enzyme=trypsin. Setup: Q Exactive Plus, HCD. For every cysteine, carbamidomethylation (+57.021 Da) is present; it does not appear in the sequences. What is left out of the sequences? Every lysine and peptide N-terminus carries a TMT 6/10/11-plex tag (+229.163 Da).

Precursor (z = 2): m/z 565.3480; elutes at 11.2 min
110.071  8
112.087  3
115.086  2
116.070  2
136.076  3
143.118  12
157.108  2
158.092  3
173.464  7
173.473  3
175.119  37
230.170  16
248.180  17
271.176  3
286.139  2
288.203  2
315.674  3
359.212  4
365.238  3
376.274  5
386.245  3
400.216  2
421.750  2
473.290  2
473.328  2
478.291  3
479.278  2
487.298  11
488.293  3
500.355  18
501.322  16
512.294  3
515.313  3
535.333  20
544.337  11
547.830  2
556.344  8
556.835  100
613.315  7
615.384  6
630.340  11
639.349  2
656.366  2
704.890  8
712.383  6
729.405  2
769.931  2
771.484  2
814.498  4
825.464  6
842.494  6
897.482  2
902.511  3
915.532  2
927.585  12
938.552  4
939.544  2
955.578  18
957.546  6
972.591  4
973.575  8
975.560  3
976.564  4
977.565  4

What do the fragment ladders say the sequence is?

Charge 2+ and m/z 565.3480 put the neutral mass of the precursor at 1128.681 Da.

Stepping through the y ions from the C-terminus, beginning from water plus a proton (19.018):
y1 175.119: +156.101 = R
y2 288.203: +113.084 = L/I
y4 500.355: +212.152 = a mass that would fit L/I + V
y5 615.384: +115.029 = D
y6 771.484: +156.100 = R
Going from the last y ion to the whole peptide (MH+): 358.20 = E with the terminal +229.16

b ladder as read from the N-terminus, with a proton (1.007) as the base:
b1 359.212: +358.205 = E with the terminal +229.16
b2 515.313: +156.101 = R
b3 630.340: +115.027 = D
b4 729.405: +99.065 = V
b5 842.494: +113.089 = L/I
b6 955.578: +113.084 = L/I
End of the b ladder to MH+ - H2O: 156.10 = R

matched_peptide = ERDVILR; calculated_mass = 1128.682 Da. Telling L from I takes more than these masses.

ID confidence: 99%
Identified fragments:
556.835 → precursor-NH3++
175.119 → y1
500.355 → y4
955.578 → b6
230.170 → cleaved tag
927.585 → a6
630.340 → b3
556.344 → precursor-H2O++
613.315 → b3-NH3
825.464 → b5-NH3
842.494 → b5
615.384 → y5
712.383 → b4-NH3
814.498 → a5
359.212 → b1
938.552 → b6-NH3
478.291 → b6++
386.245 → y6++
112.087 → Imm-R-NH3
271.176 → y2-NH3
515.313 → b2
158.092 → y1-NH3
288.203 → y2
421.750 → b5++
771.484 → y6
729.405 → b4
157.108 → y1-H2O